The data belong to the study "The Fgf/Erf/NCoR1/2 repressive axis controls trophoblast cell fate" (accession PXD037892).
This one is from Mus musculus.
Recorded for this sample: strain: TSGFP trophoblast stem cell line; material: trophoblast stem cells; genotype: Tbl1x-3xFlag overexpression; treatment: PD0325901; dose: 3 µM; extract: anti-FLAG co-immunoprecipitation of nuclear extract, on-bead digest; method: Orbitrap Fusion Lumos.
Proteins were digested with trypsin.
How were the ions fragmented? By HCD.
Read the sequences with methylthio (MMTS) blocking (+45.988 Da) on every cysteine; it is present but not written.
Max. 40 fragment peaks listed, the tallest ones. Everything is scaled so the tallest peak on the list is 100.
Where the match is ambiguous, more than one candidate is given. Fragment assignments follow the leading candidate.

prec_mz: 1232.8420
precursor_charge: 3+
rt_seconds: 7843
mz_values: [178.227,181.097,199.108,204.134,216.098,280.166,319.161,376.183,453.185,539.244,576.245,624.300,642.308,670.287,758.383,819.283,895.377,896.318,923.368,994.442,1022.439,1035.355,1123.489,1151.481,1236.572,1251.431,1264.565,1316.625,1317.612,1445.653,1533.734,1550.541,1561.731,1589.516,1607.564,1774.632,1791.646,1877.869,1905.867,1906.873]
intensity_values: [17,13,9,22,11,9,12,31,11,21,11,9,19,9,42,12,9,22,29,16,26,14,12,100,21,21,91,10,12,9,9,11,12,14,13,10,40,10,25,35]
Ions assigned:
204.13,y2 +GK
319.16,y3 +N[+0.9840]
376.18,y4 +G
539.24,y5 +Y
670.29,y6 +M
819.28,y7 +C
1035.36,y9 +TD
1251.43,y11 +SE
1550.54,y14 +PSD
1607.56,y15 +G
1791.65,y17 +PS
923.37,b9
1022.44,b10 +V
1151.48,b11 +E
576.25,b11^2
1264.57,b12 +L
1561.73,b15 +PTV
1905.87,b18 +SQE
1774.63,y17-NH3
453.19,b9-H2O^2
895.38,a9
994.44,a10
1123.49,a11
1236.57,a12
1533.73,a15
1877.87,a18
181.10,int PT-H2O
199.11,int PT
216.10,int SQ
642.31,int PTVSQE
1906.87,b18 M+1
Putative peptide: RCSETGGSVVELPTVSQEPSGPSDSETDCMYGN[+0.9840]GK
Confidence in the match: probable, 90%
Modifications: deamidation on N33
Molecular formula: C147H234N40O61S5
Monoisotopic mass: 3695.5042 Da
Precursor mass error: +0.0 ppm
Explained intensity: 83%
Cleavages seen: 16 of 34
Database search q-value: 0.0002
Organism: Mus musculus
Residues the ladder does not order: R1-V9, P13-V15, S16-E18, P19-S20, P22-D24, S25-E26, T27-D28, G34-K35